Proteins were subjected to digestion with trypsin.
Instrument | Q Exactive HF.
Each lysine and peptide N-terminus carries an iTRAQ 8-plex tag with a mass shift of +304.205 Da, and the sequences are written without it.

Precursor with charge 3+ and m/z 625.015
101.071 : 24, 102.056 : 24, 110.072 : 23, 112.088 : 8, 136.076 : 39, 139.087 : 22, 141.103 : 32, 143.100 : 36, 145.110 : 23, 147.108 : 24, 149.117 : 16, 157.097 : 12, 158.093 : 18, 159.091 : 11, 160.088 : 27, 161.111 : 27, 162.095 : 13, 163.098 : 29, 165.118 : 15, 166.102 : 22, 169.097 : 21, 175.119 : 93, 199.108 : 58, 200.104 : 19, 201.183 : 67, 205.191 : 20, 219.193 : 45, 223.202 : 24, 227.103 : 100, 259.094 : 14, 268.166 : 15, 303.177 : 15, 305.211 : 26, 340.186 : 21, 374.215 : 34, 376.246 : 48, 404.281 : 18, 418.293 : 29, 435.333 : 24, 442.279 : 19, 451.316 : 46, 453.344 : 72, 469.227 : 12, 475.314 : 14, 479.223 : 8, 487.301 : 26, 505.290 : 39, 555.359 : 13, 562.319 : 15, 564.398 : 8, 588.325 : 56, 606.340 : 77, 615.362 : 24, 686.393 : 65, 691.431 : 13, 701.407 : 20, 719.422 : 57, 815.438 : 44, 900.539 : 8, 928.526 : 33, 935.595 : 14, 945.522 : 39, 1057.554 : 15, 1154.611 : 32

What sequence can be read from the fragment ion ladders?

Precursor m/z 625.015, charge 3+, neutral mass 1872.023 Da.

Reading the y ions from the C-terminus, with water plus a proton (19.018) as the start:
y1 175.119: +156.101 = R
y2 303.177: +128.058 = Q
y3 374.215: +71.038 = A
y4 487.301: +113.086 = L/I
y5 615.362: +128.061 = Q
y6 686.393: +71.031 = A
y7 815.438: +129.045 = E
y8 928.526: +113.088 = L/I
y9 1057.554: +129.028 = E
y10 1154.611: +97.057 = P
From: last y ion; to: whole peptide (MH+); difference: 718.42 = an unresolved gap

Here is the b series, read from the N-terminus and starting from a proton (1.007):
b1 376.246: +375.239 = A with the terminal +304.21
b2 505.290: +129.044 = E
b3 606.340: +101.050 = T
b4 719.422: +113.082 = L/I
b6 945.522: +226.100 = maybe E + P; order not shown

Peptide: AETLPEIEAQLAQR | calculated mass: 1872.026 Da. The masses do not tell L from I, so that choice is not read from the ladders.

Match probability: 99%
Ion assignments: 175.119: y1, 303.177: y2, 374.215: y3, 487.301: y4, 615.362: y5, 686.393: y6, 815.438: y7, 928.526: y8, 1057.554: y9, 1154.611: y10, 376.246: b1, 505.290: b2, 606.340: b3, 719.422: b4, 945.522: b6, 158.093: y1-NH3, 588.325: b3-H2O, 701.407: b4-H2O, 691.431: a4, 340.186: int. LPE, 469.227: int. PEIE, 101.071: imm Q, 102.056: imm E, 112.088: imm R-NH3, 305.211: cleaved tag